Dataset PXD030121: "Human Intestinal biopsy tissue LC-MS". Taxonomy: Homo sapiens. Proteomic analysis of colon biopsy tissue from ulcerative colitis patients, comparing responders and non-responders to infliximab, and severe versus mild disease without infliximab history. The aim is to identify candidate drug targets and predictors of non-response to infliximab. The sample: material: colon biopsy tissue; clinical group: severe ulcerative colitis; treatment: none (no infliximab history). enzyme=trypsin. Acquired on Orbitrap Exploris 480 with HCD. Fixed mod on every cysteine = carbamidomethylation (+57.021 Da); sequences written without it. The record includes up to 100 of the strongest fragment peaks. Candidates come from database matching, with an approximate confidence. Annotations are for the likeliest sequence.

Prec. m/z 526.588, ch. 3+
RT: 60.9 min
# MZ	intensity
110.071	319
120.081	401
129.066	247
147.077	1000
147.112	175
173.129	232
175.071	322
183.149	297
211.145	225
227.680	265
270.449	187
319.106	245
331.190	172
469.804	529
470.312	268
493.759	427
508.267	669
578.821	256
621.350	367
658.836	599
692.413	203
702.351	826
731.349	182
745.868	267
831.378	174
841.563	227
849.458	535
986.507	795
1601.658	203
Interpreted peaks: y3 = 508.267 | y4 = 621.350 | y6 = 849.458 | y7 = 986.507 | y7++ = 493.759 | y9++ = 578.821 | y10++ = 658.836 | y11++ = 702.351 | y12++ = 745.868 | b2 = 175.071 | a2 = 147.077 | int SCA = 319.106 | imm. H = 110.071 | imm. F = 120.081
Top hit: SSSCAVHDLIFWR, near certain, 99%
Mods: only the fixed ones
Theoretical neutral mass: 1576.7456 Da
Bond coverage: 8 of 12
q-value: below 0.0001
Measured neutral mass: 1576.742 Da
Specificity: one end was not made by the enzyme